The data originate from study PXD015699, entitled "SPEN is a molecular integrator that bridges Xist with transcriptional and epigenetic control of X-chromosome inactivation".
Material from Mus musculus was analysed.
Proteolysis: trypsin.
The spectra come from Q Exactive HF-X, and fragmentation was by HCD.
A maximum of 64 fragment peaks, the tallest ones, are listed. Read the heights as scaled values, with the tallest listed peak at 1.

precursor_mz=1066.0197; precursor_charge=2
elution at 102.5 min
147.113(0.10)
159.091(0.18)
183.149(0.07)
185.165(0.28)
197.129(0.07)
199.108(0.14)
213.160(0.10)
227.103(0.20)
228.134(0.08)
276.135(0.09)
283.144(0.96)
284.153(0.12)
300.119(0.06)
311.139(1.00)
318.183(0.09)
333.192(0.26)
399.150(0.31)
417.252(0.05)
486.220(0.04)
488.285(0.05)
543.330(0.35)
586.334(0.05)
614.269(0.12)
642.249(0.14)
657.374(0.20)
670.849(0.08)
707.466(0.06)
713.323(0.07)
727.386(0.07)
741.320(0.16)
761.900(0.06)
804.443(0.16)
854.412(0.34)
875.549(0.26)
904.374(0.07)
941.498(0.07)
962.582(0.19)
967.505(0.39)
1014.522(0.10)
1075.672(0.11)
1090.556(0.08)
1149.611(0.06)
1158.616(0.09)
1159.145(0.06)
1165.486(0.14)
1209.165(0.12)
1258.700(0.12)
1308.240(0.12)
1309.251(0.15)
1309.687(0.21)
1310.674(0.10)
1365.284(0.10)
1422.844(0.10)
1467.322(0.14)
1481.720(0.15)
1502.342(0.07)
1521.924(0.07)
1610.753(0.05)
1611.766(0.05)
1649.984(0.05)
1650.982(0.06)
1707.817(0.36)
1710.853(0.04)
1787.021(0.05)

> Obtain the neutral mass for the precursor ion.
2130.025 Da; that is (m/z − 1.00728) times 2.

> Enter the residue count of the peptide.
A total of 17 residues.

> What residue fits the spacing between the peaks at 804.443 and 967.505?
The peaks are 163.062 apart, matching tyrosine (Y) with residue mass 163.063.

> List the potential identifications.
YFIPEGDGWVYFNPLWK
Probability correct: 99%

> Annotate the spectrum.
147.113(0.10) [y1]
159.091(0.18) [immonium W]
183.149(0.07) [?]
185.165(0.28) [?]
197.129(0.07) [?]
199.108(0.14) [PE-CO internal]
213.160(0.10) [?]
227.103(0.20) [PE internal]
228.134(0.08) [?]
276.135(0.09) [?]
283.144(0.96) [a2]
284.153(0.12) [?]
300.119(0.06) [?]
311.139(1.00) [b2]
318.183(0.09) [?]
333.192(0.26) [y2]
399.150(0.31) [PEGD internal]
417.252(0.05) [?]
486.220(0.04) [?]
488.285(0.05) [?]
543.330(0.35) [y4]
586.334(0.05) [?]
614.269(0.12) [?]
642.249(0.14) [PEGDGW internal]
657.374(0.20) [y5]
670.849(0.08) [?]
707.466(0.06) [?]
713.323(0.07) [?]
727.386(0.07) [?]
741.320(0.16) [?]
761.900(0.06) [?]
804.443(0.16) [y6]
854.412(0.34) [y14^2]
875.549(0.26) [?]
904.374(0.07) [?]
941.498(0.07) [?]
962.582(0.19) [?]
967.505(0.39) [y7]
1014.522(0.10) [?]
1075.672(0.11) [?]
1090.556(0.08) [?]
1149.611(0.06) [?]
1158.616(0.09) [?]
1159.145(0.06) [?]
1165.486(0.14) [?]
1209.165(0.12) [?]
1258.700(0.12) [?]
1308.240(0.12) [?]
1309.251(0.15) [?]
1309.687(0.21) [?]
1310.674(0.10) [?]
1365.284(0.10) [?]
1422.844(0.10) [?]
1467.322(0.14) [?]
1481.720(0.15) [y12]
1502.342(0.07) [?]
1521.924(0.07) [?]
1610.753(0.05) [y13]
1611.766(0.05) [y13+i]
1649.984(0.05) [?]
1650.982(0.06) [?]
1707.817(0.36) [y14]
1710.853(0.04) [?]
1787.021(0.05) [?]

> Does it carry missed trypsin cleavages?
No.